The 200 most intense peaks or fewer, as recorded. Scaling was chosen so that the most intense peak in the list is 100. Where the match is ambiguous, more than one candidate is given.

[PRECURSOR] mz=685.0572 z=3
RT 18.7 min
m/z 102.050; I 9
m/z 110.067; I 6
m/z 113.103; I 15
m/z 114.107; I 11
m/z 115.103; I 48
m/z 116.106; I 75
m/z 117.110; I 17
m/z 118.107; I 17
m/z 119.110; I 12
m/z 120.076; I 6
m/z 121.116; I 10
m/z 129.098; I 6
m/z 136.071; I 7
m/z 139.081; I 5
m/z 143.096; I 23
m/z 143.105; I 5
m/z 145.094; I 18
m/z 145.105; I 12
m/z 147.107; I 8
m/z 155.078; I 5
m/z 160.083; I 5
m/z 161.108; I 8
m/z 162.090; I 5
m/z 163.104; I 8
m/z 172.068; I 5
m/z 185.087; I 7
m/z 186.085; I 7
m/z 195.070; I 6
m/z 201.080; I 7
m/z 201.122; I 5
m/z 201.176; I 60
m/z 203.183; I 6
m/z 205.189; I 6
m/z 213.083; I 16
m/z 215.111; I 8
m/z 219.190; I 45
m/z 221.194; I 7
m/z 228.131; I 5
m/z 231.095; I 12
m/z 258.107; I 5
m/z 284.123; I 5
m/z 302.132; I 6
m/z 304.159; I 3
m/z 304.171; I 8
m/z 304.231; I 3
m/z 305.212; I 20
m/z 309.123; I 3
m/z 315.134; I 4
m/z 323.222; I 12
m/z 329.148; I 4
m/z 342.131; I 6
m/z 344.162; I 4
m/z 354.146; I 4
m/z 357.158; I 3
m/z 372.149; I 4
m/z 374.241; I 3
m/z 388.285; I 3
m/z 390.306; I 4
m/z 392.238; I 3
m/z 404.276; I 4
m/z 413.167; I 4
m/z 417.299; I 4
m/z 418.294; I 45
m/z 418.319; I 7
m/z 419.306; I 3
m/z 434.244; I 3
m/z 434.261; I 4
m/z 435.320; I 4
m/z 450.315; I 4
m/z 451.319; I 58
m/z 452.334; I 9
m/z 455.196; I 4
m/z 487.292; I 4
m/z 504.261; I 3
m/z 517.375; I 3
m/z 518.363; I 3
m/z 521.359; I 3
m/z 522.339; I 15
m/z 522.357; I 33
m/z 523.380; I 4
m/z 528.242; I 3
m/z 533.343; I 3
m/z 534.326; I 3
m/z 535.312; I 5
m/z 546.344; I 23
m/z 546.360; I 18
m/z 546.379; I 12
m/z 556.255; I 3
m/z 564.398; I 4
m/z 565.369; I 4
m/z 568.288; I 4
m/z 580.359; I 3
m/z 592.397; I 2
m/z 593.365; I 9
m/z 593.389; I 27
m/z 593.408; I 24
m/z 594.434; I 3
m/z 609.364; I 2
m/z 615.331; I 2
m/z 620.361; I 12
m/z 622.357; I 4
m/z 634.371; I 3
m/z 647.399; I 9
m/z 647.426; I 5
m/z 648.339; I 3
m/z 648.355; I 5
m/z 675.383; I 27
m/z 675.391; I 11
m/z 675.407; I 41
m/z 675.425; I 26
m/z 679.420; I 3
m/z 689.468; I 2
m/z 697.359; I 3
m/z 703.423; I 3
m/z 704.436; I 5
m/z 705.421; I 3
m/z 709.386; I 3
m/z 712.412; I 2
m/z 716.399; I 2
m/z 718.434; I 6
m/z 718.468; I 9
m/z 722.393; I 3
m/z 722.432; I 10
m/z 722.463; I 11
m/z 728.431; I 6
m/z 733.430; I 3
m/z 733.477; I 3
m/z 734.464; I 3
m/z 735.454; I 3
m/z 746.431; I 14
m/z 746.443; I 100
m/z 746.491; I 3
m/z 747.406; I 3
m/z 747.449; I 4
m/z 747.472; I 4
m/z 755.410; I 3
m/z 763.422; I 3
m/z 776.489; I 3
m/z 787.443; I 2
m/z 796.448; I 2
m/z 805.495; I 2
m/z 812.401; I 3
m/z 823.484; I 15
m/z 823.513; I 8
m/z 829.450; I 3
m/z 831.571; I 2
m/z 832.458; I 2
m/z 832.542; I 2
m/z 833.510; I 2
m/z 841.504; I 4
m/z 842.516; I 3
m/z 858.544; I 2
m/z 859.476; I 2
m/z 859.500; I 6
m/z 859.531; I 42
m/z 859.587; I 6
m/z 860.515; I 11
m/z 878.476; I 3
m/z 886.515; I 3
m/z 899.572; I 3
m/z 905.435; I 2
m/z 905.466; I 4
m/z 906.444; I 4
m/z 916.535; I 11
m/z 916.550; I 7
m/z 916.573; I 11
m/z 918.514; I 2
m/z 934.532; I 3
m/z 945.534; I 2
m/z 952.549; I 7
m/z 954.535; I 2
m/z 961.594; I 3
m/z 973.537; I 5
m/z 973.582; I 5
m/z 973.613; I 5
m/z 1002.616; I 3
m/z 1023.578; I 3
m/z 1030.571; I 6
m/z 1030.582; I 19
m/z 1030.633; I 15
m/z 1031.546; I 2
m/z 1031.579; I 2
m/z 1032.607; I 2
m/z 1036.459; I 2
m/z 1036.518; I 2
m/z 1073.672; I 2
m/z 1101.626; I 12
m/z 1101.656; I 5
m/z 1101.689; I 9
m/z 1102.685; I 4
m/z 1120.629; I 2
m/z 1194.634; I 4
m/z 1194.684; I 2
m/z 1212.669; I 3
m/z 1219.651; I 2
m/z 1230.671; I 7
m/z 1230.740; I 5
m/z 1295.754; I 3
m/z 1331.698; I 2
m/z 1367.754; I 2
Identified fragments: 451.319: y1 +K(itraq8), 522.357: y2 +A, 593.389: y3 +A, 722.432: y4 +E, 823.484: y5 +T, 1023.578: y7 +AE, 1194.634: y10 +GGG, 418.294: b1 +(itraq8)-L, 546.360: b2 +Q, 675.391: b3 +E, 746.431: b4 +A, 859.531: b5 +I, 916.535: b6 +G, 1030.582: b8 +GG, 1101.626: b9 +A, 1230.671: b10 +E, 1331.698: b11 +T, 704.436: y4-H2O, 705.421: y4-NH3, 934.532: y6-H2O, 728.431: b4-H2O, 841.504: b5-H2O, 1212.669: b10-H2O, 390.306: a1, 518.363: a2, 647.399: a3, 186.085: int. GGA, 258.107: int. GAE, 329.148: int. QEA, 305.212: intact tag, 113.103: tag reporter, 114.107: tag reporter, 115.103: tag reporter, 116.106: tag reporter, 117.110: tag reporter, 118.107: tag reporter, 119.110: tag reporter, 121.116: tag reporter, 1031.579: b8 iso1
Ranking:
1. (itraq8)-LQEAIGGGAETEAAK(itraq8) [very strong, 99%]
Modified residues: an iTRAQ 8-plex tag on the N-terminus and an iTRAQ 8-plex tag on K15
Elemental formula: C74[13C]14H149N23[15N]2O30
Backbone bonds with an ion: 13 of 14
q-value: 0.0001
Order not shown by the fragments: none

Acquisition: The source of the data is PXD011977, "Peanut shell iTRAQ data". The sample is from Arachis hypogaea. The sample: run type: fraction series; material: shell; extract: high-pH reversed-phase peptide fraction; itraq channels: mixed treatment conditions. The protease here was trypsin. The peptides were measured on TripleTOF 5600.